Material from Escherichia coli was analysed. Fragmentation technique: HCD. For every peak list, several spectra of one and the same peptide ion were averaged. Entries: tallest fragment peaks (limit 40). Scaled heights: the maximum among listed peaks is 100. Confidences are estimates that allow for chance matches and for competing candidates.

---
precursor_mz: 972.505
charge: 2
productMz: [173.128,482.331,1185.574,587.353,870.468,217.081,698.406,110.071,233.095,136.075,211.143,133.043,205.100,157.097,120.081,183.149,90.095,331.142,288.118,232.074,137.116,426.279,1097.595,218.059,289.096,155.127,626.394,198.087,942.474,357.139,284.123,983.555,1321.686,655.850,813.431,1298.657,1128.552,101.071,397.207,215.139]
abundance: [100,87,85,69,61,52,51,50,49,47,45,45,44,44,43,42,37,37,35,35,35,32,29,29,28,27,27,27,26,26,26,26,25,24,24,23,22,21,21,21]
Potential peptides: {"TMAC(+57.02)GIAGLSVAADSLSAIK(+8.01)": "90%"}
Intensity explained: 22% | Source protein: Formate acetyltransferase 1 (pflB, P09373) | Protein positions: 522-541 | Taxon: Escherichia coli | Order not shown by the fragments: T1-M2, A3-D14, S15-L16, S17-I19
Interpreted peaks: y1 = 155.127, y4 = 426.279, y6 = 626.394, b2 = 233.095, y1-H2O = 137.116, b13-H2O = 1185.574, a2 = 205.100, imm(C(cam)) = 133.043